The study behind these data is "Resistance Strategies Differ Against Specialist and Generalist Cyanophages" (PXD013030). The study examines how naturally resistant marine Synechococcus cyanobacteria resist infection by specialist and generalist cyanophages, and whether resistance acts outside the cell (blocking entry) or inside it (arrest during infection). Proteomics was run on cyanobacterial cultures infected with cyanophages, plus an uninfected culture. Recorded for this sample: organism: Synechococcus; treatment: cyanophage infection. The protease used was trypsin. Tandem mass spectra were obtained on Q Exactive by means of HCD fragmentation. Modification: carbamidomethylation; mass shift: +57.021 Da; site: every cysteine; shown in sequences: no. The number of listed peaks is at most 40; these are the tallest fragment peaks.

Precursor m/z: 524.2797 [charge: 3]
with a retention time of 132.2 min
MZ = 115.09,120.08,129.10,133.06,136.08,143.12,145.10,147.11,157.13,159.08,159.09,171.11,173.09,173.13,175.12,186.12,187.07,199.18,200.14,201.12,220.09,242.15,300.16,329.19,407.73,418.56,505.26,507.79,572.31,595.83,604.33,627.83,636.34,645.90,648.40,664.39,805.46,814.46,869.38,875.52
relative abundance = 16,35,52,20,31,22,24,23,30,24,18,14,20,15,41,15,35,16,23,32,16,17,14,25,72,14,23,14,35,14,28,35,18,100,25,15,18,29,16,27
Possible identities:
* DALQESLPM(ox)LKPGR - confident
Molecular formula: C67H115N19O22S | Calculated mass: 1569.8185 Da | Share of listed intensity explained: 32% | Backbone bonds with an ion: 7 of 13 | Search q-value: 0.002 | Precursor neutral mass: 1569.817 Da
Assignments:
159.08 a2
175.12 y1
187.07 b2
300.16 b3
329.19 y3
407.73 y7 2+
507.79 y9 2+
572.31 y10 2+
627.83 y11-NH3 2+
636.34 y11 2+
814.46 y7